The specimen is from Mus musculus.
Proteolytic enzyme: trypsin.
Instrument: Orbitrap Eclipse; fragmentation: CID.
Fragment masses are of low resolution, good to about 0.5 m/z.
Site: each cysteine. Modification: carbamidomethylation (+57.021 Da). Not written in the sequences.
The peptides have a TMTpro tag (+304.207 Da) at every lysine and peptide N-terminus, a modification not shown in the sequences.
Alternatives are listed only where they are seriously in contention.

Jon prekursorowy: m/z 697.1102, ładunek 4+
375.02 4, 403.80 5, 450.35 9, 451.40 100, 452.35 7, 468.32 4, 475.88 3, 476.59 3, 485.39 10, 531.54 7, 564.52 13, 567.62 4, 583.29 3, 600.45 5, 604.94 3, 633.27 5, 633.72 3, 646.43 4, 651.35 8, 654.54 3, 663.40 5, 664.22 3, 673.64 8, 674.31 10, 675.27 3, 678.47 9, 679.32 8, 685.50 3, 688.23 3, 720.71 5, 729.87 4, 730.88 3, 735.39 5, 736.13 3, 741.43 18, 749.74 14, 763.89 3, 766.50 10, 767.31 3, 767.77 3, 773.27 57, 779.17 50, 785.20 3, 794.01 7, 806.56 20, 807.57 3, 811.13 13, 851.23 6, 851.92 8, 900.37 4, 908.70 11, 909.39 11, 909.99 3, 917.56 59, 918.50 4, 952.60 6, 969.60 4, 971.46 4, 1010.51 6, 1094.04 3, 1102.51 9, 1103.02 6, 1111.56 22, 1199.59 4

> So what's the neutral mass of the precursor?
The value is 2784.412 Da, the product of (m/z − 1.00728) and 4.

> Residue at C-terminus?
K (lysine).

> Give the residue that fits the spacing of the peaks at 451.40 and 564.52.
Here the gap is 113.12, a match for leucine or isoleucine (L/I) with its residue mass of 113.08.

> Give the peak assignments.
y1	451.40
y1 M+1	452.35
b6^2	485.39
b2	531.54
y2	564.52
y8^2	663.40
b9^2	674.31
b3	678.47
y4	766.50
y4 M+1	767.31
y10^2	794.01
b5	806.56
b5 M+1	807.57
b11^2	811.13
y12^2	909.39
b13^2	917.56
y5	952.60
b6	969.60
b16-18^2	1102.51
b16^2	1111.56
b8	1199.59

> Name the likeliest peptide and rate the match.
1. LLFAGYDDFNCNVWDSLK | near certain

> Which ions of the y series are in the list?
y1, y2, y4, y5, y8, y10 and y12.

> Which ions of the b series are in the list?
b2, b3, b5, b6, b8, b9, b11, b13 and b16.

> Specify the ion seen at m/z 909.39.
The m/z 909.39 peak is y12^2, meaning the last 12 residues (DDFNCNVWDSLK), charge 2+.